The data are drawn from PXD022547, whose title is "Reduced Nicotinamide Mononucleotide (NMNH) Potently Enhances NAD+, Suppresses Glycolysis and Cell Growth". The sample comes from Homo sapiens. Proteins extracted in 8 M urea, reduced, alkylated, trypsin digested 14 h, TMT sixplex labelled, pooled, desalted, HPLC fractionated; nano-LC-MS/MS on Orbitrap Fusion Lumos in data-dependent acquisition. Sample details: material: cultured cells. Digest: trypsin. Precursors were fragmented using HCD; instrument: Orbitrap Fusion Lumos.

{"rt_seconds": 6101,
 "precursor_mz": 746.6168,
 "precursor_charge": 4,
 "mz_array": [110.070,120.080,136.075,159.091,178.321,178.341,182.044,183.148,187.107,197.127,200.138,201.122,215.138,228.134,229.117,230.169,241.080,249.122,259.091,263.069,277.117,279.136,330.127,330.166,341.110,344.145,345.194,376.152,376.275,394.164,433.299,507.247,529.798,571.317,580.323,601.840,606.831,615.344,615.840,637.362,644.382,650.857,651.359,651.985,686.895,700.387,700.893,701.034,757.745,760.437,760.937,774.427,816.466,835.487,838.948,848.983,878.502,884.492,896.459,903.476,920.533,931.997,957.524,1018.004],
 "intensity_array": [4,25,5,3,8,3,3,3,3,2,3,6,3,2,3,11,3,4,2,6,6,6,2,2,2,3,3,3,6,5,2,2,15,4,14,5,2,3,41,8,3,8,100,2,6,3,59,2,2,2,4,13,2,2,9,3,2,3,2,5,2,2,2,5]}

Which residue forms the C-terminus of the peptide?
Leucine or isoleucine (L/I).

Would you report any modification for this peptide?
Yes, the following: a TMT 6/10/11-plex tag on the N-terminus, a TMT 6/10/11-plex tag on K2 and oxidation on M23.

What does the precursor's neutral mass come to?
Neutral mass = 4 × (m/z − 1.00728) = 2982.438 Da.

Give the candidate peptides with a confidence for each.
1. [TMT6plex]-DK[TMT6plex]PSGDTAAVFEEGGDVDDLLDM[Oxidation]I, 99%

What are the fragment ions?
279.136 (y2 +M[Oxidation]I), 394.164 (y3 +D), 507.247 (y4 +L), 345.194 (b1 +[TMT6plex]-D), 529.798 (b6++), 580.323 (b7++ +T), 615.840 (b8++ +A), 651.359 (b9++ +A), 700.893 (b10++ +V), 774.427 (b11++ +F), 838.948 (b12++ +E), 903.476 (b13++ +E), 1018.004 (b16++ +GGD), 215.138 (y2-CH4SO), 330.166 (y3-CH4SO), 376.152 (y3-H2O), 571.317 (b7-H2O++), 606.831 (b8-H2O++), 201.122 (internal DL-CO), 229.117 (internal DL), 241.080 (internal EE-H2O), 249.122 (internal FE-CO), 259.091 (internal EE), 263.069 (internal DM[Oxidation]), 277.117 (internal FE), 344.145 (internal DDL), 120.080 (imm(F)), 230.169 (cleaved tag)

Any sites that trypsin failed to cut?
None were missed.

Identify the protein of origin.
X-ray repair cross-complementing protein 5 (XRCC5, P13010), residues 709 to 732.

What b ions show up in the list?
b1, b6, b7, b8, b9, b10, b11, b12, b13 and b16.

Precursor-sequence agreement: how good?
The calculated value is m/z 746.6178, and the resulting error is -1.4 ppm.